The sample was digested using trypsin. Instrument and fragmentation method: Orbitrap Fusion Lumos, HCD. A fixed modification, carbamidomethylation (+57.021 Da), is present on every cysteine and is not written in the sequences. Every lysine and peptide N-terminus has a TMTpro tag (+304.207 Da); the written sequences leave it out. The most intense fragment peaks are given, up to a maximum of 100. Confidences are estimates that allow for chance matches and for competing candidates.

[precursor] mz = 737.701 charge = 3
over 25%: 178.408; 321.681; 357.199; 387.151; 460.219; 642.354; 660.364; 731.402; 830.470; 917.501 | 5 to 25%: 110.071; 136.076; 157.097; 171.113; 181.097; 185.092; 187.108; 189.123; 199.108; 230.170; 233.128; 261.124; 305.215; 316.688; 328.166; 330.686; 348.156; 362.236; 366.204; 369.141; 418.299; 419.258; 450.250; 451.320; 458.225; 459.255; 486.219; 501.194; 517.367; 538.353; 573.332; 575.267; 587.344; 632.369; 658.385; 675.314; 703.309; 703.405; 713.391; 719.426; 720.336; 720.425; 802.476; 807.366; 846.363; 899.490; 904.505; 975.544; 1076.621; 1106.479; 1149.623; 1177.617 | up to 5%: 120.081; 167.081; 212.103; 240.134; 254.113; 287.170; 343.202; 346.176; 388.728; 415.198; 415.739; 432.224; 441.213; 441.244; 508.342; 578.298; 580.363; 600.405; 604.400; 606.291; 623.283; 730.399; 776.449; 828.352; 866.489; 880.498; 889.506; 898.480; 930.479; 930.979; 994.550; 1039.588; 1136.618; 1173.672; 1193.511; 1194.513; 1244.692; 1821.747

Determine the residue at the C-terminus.
A = alanine.

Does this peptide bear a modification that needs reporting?
No.

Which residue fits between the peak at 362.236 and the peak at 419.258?
Here the gap is 57.022, a match for glycine (G) with its residue mass of 57.021.

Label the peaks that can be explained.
{"b(6)": 731.40, "b(8)": 917.50, "b(7)": 830.47, "b(5)": 660.36, "internal PSSD": 387.15, "b(5)-H2O": 642.35, "internal PTFN": 460.22, "b(2)": 419.26, "b(8)-H2O": 899.49, "b(10)": 1177.62, "b(4)": 573.33, "internal PYPTFN": 720.34, "b(6)-H2O": 713.39, "a(6)": 703.41, "y(6)": 575.27, "Y immonium": 136.08, "y(2)": 189.12, "b(1)": 362.24, "y(2)-H2O": 171.11, "internal PTF-H2O": 328.17, "internal PSSDV": 486.22, "internal SPY": 348.16, "tag ion": 305.22, "a(5)": 632.37, "a(10)": 1149.62, "a(7)": 802.48, "F immonium": 120.08, "a(8)": 889.51, "internal GPG": 212.10, "internal PTF": 346.18, "internal PYPTF": 606.29}

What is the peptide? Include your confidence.
GGPGSAVSPYPTFNPSSDVA (99%)

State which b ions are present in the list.
b1, b2, b4, b5, b6, b7, b8 and b10.

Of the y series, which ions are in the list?
y2 and y6.

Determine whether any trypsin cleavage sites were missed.
No site was missed.

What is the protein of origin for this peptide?
Annexin A1 (ANXA1, P04083), residues 30 to 49.